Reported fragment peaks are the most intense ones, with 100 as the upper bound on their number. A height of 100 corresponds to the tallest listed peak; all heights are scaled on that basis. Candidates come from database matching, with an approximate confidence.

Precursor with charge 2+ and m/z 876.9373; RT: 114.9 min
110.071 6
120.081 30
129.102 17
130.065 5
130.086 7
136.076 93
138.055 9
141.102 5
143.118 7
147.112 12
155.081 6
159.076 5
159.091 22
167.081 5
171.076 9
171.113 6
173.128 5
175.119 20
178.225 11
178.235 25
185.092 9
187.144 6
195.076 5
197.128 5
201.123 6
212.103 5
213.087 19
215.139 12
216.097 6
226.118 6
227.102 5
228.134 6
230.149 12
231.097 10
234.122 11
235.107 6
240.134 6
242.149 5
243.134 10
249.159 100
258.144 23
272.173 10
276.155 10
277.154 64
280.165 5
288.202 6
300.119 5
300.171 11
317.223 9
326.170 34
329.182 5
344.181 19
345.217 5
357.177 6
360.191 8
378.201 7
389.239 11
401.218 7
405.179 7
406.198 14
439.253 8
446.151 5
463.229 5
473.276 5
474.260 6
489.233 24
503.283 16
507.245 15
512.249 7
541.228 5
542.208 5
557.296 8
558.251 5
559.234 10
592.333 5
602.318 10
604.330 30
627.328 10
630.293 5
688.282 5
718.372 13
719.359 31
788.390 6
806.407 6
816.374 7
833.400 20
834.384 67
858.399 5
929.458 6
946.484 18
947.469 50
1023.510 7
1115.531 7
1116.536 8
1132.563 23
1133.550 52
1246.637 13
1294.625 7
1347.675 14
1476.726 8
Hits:
#1 YLETLWLDN[Deamidated]TNLEK | 95%
Modifications: deamidation on N9
Mass error: -1.0 ppm
Share of listed intensity explained: 66%
Bond coverage: 12 of 13
Source protein: Chondroadherin (CHAD, O15335)
Taxon: Homo sapiens
Precursor neutral mass: 1751.860 Da
Ions assigned: 147.112: y1 | 276.155: y2 | 389.239: y3 | 503.283: y4 | 604.330: y5 | 719.359: y6 | 834.384: y7 | 947.469: y8 | 1133.550: y9 | 1246.637: y10 | 1347.675: y11 | 1476.726: y12 | 277.154: b2 | 406.198: b3 | 507.245: b4 | 806.407: b6 | 129.102: y1-H2O | 130.086: y1-NH3 | 258.144: y2-H2O | 816.374: y7-H2O | 929.458: y8-H2O | 1115.531: y9-H2O | 489.233: b4-H2O | 602.318: b5-H2O | 788.390: b6-H2O | 249.159: a2 | 378.201: a3 | 187.144: TL-CO internal | 197.128: TL-H2O internal | 213.087: ET-H2O internal | 215.139: TL internal | 216.097: TN internal | 228.134: NL internal | 231.097: ET internal | 243.134: LE internal | 300.171: LW internal | 326.170: LET-H2O internal | 329.182: TNL internal | 344.181: LET internal | 357.177: NLE internal | 401.218: TLW internal | 446.151: DN[Deamidated]TN internal | 136.076: imm Y | 159.091: imm W | 1116.536: y9-H2O M+1

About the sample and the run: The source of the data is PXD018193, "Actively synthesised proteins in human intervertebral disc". Material from Homo sapiens was analysed. The proteins were cleaved with trypsin. Spectra were recorded on Orbitrap Fusion Lumos using HCD fragmentation.